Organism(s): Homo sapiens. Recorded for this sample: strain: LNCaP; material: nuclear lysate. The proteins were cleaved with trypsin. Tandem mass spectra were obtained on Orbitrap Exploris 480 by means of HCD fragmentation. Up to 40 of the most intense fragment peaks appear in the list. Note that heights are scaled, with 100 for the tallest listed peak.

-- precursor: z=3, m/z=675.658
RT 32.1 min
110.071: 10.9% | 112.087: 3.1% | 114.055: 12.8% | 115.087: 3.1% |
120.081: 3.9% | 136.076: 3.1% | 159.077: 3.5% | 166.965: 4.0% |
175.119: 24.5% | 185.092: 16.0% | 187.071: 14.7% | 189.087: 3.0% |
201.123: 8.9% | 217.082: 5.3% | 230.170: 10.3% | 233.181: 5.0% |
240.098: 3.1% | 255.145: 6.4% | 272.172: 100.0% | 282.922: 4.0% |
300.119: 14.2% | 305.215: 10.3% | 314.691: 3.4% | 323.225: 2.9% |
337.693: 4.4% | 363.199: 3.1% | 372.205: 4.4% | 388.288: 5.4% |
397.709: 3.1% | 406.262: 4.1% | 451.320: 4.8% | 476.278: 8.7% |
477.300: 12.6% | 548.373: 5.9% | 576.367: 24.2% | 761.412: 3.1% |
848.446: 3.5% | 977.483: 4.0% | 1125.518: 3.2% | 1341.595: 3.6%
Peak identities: 175.12 y1 | 272.17 y2 | 114.06 b1 | 185.09 b2 | 300.12 b3 | 255.15 y2-NH3 | 159.08 internal AD-CO | 187.07 internal AD | 189.09 internal SE-CO | 201.12 internal IS | 217.08 internal SE | 112.09 imm(R-NH3) | 305.22 tag ion
Best hit: [+42.0106]-AADISESSGADCK[+304.2071]GDPR
Conf.: very likely, 90%
Modified residues: acetylation on the N-terminus and a TMTpro tag on K13 | Share of listed intensity explained: 59% | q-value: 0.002 | Protein match: Density-regulated protein (DENR, O43583) | Species: Homo sapiens